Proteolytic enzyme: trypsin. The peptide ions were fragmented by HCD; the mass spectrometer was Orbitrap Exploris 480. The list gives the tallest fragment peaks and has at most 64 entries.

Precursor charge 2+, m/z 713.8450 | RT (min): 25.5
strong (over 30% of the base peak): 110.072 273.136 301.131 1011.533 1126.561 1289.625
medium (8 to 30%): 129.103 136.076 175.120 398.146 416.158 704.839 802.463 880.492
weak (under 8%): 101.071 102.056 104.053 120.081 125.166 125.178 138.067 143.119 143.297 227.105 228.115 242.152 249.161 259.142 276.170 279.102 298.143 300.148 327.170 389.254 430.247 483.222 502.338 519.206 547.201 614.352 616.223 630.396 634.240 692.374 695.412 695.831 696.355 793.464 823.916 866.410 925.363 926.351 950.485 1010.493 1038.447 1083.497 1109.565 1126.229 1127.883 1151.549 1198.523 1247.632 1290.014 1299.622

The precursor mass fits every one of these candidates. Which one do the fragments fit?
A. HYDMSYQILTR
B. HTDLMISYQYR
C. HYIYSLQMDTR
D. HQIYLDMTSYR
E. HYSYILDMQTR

(A)
Count the b and y ions that match: 16 for A, 2 for B, 5 for C, 2 for D and 5 for E.

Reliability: 99%
Marked peaks:
ion	m/z
Imm-H	110.07
y9+	1126.56
y10+	1289.63
a2+	273.14
b2+	301.13
y8+	1011.53
y7+	880.49
b3+	416.16
y1+	175.12
p-H2O++	704.84
b3-H2O+	398.15
Imm-Y	136.08
y6+	793.46
y5+	630.40
y3+	389.25
y4+	502.34
b4+	547.20
b7+	925.36
b8+	1038.45
b5-H2O+	616.22
Imm-Q	101.07
b5+	634.24
y2-NH3+	259.14
Imm-M	104.05
internal QI	242.15
a4+	519.21
internal YD	279.10
y2+	276.17